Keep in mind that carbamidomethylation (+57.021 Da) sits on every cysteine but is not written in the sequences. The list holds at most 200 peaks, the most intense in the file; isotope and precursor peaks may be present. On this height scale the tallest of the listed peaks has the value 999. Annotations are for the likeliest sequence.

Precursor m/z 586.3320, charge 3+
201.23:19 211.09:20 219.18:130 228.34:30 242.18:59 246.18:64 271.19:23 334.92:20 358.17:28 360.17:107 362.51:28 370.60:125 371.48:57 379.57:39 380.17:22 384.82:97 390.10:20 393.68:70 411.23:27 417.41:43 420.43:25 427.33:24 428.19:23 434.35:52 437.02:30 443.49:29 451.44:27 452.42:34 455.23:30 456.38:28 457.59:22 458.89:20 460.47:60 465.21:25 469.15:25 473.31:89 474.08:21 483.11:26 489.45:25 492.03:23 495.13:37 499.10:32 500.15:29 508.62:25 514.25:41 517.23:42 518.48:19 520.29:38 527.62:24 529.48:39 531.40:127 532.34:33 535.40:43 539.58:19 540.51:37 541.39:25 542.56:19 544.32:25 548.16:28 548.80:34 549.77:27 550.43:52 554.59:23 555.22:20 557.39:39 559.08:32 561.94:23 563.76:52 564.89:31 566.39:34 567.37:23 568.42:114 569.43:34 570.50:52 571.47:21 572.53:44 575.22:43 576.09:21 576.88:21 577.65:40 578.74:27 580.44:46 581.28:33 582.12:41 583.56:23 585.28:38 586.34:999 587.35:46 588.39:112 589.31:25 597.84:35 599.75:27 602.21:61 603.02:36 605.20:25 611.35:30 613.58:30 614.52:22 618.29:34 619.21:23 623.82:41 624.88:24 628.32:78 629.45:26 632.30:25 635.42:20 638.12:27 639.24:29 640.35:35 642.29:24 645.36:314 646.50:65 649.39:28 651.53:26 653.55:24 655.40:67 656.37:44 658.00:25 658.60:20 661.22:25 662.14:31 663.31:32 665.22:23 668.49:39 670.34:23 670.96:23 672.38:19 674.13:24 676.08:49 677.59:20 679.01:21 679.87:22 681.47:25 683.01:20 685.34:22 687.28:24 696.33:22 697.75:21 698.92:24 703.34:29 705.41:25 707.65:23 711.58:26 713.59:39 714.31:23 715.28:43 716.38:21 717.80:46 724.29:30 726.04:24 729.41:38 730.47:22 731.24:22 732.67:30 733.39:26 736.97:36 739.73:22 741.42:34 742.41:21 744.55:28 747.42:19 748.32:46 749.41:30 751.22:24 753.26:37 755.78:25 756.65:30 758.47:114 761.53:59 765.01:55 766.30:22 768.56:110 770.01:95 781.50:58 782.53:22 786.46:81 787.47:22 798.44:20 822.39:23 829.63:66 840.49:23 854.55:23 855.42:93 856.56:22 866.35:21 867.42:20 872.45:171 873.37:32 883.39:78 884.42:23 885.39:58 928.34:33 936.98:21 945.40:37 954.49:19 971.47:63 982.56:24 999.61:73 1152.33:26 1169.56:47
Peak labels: 246.18 y2+, 531.40 y4+, 645.36 y5+, 758.47 y6+, 872.45 y7+, 437.02 y7++, 971.47 y8+, 649.39 y11++, 713.59 y12++, 770.01 y13++, 219.18 b2+, 588.39 b5+, 685.34 b6+, 786.46 b7+, 443.49 b8++, 999.61 b9+, 756.65 b13++, 628.32 y5-NH3+, 741.42 y6-NH3+, 384.82 b7-H2O++ or y10-H2O+++, 532.34 y4+ M+1, 589.31 b5+ M+1, 629.45 y5-NH3+ M+1, 646.50 y5+ M+1, 742.41 y6-NH3+ M+1, 787.47 b7+ M+1, 873.37 y7+ M+1
ID: AFLKQPTVNLNNK[+43.0058]AR
Estimated probability: 90%
Chemical formula: C77H129N25O22
Precursor error: -0.1 ppm
Bond coverage: 11 of 14
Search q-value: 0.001
Organism: Caenorhabditis elegans
Precursor neutral mass: 1755.974 Da

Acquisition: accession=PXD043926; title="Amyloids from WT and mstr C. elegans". The sample analysed here came from Caenorhabditis elegans. Experimental condition: strain: N2; genotype: wild type; material: whole worms; time: young adult; extract: amyloid enrichment (water-recovered, NaCl-precipitated insoluble fraction). Proteolysis was carried out with trypsin. The fragmentation method was HCD, and the measurements were made on Orbitrap Fusion Lumos. Fragments were measured at unit resolution, so match them within 0.5 m/z.